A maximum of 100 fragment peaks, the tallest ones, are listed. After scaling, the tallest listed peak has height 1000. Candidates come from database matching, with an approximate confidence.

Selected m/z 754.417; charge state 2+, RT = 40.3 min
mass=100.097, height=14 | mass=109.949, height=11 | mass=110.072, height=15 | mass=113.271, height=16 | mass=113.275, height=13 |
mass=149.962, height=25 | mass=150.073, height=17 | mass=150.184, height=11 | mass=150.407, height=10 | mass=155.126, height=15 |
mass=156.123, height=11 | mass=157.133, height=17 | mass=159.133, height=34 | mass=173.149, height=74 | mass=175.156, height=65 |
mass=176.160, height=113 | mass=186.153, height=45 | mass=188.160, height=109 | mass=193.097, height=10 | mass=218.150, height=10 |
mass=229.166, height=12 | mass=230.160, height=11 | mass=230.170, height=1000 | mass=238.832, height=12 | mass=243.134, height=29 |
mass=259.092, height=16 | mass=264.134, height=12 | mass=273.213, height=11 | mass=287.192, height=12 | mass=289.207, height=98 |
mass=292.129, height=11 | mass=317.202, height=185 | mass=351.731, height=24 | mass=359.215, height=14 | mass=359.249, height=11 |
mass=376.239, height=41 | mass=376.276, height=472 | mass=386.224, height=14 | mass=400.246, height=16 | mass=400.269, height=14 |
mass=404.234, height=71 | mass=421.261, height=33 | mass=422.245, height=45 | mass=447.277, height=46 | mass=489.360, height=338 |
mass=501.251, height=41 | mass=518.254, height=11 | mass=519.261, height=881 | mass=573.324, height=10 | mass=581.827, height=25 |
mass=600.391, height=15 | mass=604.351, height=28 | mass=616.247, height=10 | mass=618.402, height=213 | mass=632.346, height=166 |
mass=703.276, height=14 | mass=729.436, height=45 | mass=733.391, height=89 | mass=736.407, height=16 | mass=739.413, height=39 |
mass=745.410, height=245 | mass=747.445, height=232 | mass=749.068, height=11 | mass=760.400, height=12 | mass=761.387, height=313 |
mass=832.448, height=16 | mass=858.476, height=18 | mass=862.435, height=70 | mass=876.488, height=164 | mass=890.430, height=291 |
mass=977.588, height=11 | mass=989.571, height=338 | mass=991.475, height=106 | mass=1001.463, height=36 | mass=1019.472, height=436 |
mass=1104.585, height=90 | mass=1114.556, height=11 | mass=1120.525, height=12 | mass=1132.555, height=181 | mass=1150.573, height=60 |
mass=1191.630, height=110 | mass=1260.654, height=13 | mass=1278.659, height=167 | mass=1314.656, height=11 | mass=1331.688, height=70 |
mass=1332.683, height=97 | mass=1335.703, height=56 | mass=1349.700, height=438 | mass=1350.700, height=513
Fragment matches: [(230.170, "cleaved tag"), (519.261, "b3"), (376.276, "y1"), (1019.472, "b7"), (489.360, "y2"), (989.571, "y6"), (761.387, "b5"), (890.430, "b6"), (745.410, "p-H2O(2+)"), (747.445, "y4"), (618.402, "y3"), (317.202, "b1"), (1132.555, "b8"), (632.346, "b4"), (876.488, "y5"), (1191.630, "y8"), (991.475, "a7"), (289.207, "a1"), (733.391, "a5"), (404.234, "b2"), (862.435, "a6"), (729.436, "y4-H2O"), (501.251, "b3-H2O"), (376.239, "a2"), (1001.463, "b7-H2O"), (243.134, "internal-LE"), (604.351, "a4"), (858.476, "y5-H2O"), (259.092, "internal-EE"), (600.391, "y3-H2O"), (386.224, "b2-H2O"), (359.249, "y1-NH3"), (1114.556, "b8-H2O")]
Possible peptides:
  [TMT6plex]-SSDLEEELK[TMT6plex] (0.99)
Explained intensity: 71%
Bonds covered: 8 of 8
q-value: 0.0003
From protein: Tropomyosin alpha-4 chain (Tpm4, P09495)
Measured neutral mass: 1506.819 Da

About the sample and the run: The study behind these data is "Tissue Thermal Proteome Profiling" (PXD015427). The sample was sourced from Rattus norvegicus. Enzymatic digestion was performed using trypsin. Acquisition details: instrument Q Exactive, fragmentation HCD.